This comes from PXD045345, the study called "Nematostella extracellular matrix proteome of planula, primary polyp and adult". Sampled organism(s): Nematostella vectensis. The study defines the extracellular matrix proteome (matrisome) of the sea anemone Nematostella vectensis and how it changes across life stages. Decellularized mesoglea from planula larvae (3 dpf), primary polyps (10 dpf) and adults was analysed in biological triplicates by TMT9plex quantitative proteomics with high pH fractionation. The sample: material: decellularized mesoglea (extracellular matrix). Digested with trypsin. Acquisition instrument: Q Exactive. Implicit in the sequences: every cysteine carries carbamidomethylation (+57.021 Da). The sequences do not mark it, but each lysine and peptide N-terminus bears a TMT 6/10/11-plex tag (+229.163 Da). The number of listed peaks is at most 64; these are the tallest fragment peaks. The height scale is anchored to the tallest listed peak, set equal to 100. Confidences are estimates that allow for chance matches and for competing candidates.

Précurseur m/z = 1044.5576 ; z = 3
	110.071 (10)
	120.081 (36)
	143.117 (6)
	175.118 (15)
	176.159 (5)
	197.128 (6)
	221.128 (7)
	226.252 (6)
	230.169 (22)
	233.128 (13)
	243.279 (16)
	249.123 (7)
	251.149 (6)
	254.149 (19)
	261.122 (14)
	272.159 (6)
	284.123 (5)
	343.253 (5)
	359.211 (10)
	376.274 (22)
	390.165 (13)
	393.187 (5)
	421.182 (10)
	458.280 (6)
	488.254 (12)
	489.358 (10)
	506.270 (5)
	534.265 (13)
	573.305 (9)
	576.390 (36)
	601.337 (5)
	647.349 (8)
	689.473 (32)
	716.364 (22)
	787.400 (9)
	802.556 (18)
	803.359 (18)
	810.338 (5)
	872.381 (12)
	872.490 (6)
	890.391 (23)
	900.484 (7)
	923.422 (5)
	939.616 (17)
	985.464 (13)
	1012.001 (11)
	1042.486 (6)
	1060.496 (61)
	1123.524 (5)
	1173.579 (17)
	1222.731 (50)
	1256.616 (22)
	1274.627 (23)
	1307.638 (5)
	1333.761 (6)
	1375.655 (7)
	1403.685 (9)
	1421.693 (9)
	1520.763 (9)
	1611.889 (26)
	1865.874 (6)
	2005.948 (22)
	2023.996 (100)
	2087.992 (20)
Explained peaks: 376.274 (y1 +K), 489.358 (y2 +I), 576.390 (y3 +S), 689.473 (y4 +I), 802.556 (y5 +L), 939.616 (y6 +H), 1222.731 (y9 +PGE), 1611.889 (y12 +PYE), 343.253 (b1 +I), 458.280 (b2 +N(+0.98)), 573.305 (b3 +D), 803.359 (b5 +DD), 890.391 (b6 +S), 1060.496 (b8 +LG), 1173.579 (b9 +I), 1274.627 (b10 +T), 1421.693 (b11 +F), 1520.763 (b12 +V), 1333.761 (y10-H2O), 872.381 (b6-H2O), 985.464 (b7-H2O), 1042.486 (b8-H2O), 1256.616 (b10-H2O), 1403.685 (b11-H2O), 197.128 (VP internal), 221.128 (TF-CO internal), 233.128 (PY-CO internal), 249.123 (TF internal), 251.149 (HL internal), 254.149 (GIT-H2O internal), 261.122 (PY internal), 272.159 (GIT internal), 284.123 (EPG internal), 390.165 (PYE internal), 421.182 (PGEH internal), 534.265 (PGEHL internal), 647.349 (PGEHLI internal), 110.071 (immonium H), 120.081 (immonium F), 230.169 (cleaved tag)
Candidate: IN(+0.98)DDDSLGITFVPYEPGEHLISIK - 0.99
Theoretical neutral mass: 3130.6480 Da
Mass error: +1.0 ppm
Intensity explained: 67%
Source protein: Calponin-homology (CH) domain-containing protein (NEMVEDRAFT_v1g239614, A7RNL3)
Residues: 2203-2226
Order not fixed by the main ion series: L7-G8, P13-E15, P16-E18